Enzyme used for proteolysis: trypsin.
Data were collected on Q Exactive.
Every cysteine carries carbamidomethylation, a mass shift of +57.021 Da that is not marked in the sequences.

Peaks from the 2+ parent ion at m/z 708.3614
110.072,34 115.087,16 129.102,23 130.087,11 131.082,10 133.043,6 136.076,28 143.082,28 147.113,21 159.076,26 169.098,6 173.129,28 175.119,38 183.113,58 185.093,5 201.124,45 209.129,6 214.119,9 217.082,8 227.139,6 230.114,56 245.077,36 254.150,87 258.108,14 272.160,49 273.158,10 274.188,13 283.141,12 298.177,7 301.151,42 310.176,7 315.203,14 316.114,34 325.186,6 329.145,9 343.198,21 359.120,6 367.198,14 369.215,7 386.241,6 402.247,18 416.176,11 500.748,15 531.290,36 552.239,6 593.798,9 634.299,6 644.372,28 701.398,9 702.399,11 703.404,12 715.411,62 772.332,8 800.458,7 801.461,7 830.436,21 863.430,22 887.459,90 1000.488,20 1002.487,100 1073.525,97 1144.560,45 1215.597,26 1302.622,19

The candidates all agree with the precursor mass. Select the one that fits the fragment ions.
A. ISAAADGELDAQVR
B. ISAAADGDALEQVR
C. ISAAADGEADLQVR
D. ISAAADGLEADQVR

Option B: ISAAADGDALEQVR.

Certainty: secure
Fragment ions: 115.087 = internal AA-CO | 131.082 = internal SA-CO | 143.082 = internal AA | 159.076 = internal SA | 173.129 = a2 | 175.119 = y1 | 183.113 = b2-H2O | 201.124 = b2 | 214.119 = internal AAA | 230.114 = internal SAA | 254.150 = b3-H2O | 258.108 = internal EQ | 272.160 = b3 | 274.188 = y2 | 301.151 = internal SAAA | 315.203 = a4 | 325.186 = b4-H2O | 329.145 = internal AAAD | 343.198 = b4 | 359.120 = internal ADGD | 402.247 = y3 | 531.290 = y4 | 644.372 = y5 | 715.411 = y6 | 830.436 = y7 | 887.459 = y8 | 1002.487 = y9 | 1073.525 = y10 | 1144.560 = y11 | 1215.597 = y12 | 1302.622 = y13